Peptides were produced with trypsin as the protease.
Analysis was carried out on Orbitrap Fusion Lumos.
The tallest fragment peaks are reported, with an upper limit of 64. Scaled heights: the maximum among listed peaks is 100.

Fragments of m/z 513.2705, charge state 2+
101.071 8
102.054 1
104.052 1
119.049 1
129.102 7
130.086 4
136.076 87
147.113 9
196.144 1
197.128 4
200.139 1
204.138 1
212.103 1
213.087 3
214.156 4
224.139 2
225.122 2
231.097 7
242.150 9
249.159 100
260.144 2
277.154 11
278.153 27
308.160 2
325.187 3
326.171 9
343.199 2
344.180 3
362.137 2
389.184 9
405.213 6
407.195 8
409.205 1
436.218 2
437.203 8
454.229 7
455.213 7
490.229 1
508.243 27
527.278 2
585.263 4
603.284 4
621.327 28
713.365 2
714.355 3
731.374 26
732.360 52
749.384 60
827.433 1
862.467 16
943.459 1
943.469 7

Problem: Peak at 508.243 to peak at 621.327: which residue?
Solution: The distance between the peaks is 113.084, which fits the residue mass of leucine or isoleucine (L/I), 113.084.

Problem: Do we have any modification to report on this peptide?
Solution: No reportable modification.

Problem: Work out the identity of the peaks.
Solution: 147.11 y1, 278.15 y2, 407.20 y3, 508.24 y4, 621.33 y5, 749.38 y6, 862.47 y7, 277.15 b2, 405.21 b3, 129.10 y1-H2O, 130.09 y1-NH3, 260.14 y2-H2O, 389.18 y3-H2O, 490.23 y4-H2O, 732.36 y6-NH3, 249.16 a2, 213.09 internal-TE-H2O, 214.16 internal-IQ-CO, 231.10 internal-TE, 242.15 internal-IQ, 325.19 internal-QLT-H2O, 326.17 internal-LTE-H2O, 343.20 internal-QLT, 344.18 internal-LTE, 362.14 internal-TEM, 101.07 Q immonium, 102.05 E immonium, 104.05 M immonium, 136.08 Y immonium

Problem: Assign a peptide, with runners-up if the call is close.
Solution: YIQLTEMK - 99%

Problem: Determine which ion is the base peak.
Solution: The peak at m/z 249.159 comes from a2, that is, the first 2 residues (YI), charge 1+, minus CO.